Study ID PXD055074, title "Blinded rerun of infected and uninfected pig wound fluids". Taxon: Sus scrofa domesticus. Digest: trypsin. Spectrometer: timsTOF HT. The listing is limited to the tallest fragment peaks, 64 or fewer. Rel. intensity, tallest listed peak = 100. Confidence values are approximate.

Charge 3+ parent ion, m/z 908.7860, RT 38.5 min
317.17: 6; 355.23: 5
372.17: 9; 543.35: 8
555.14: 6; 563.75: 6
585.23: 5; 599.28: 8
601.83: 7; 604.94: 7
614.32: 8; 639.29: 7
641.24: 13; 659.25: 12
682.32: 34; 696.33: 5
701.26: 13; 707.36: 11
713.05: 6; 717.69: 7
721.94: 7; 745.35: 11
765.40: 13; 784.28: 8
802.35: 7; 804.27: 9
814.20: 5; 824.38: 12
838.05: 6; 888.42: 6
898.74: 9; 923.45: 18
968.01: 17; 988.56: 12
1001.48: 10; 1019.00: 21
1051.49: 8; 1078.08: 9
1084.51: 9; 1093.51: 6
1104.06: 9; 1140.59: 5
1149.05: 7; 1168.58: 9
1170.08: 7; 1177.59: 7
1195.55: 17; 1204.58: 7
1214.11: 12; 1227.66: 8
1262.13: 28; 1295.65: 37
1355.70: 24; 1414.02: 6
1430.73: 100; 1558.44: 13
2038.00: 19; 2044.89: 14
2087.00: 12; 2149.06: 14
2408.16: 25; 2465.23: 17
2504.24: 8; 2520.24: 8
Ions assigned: {"355.23": "internal LLQ", "372.17": "b(3)", "543.35": "y(5)", "659.25": "internal PDTESE", "707.36": "y(13)-NH3^2", "765.40": "y(14)^2", "988.56": "y(9)", "1168.58": "y(22)-NH3^2", "1195.55": "b(11)", "1204.58": "b(22)^2", "1430.73": "y(13)", "2408.16": "b(22)", "2504.24": "b(23)-NH3"}
Assignment: EEIPPADLSDQVPDTESETKILLQG
ID confidence: 0.90
Also possible: -
Formula: C117H190N28O46 | Theoretical neutral mass: 2723.3389 Da | Order not fixed by the main ion series: E1-I3, P4-Q11, P13-E16, S17-K20, L23-G25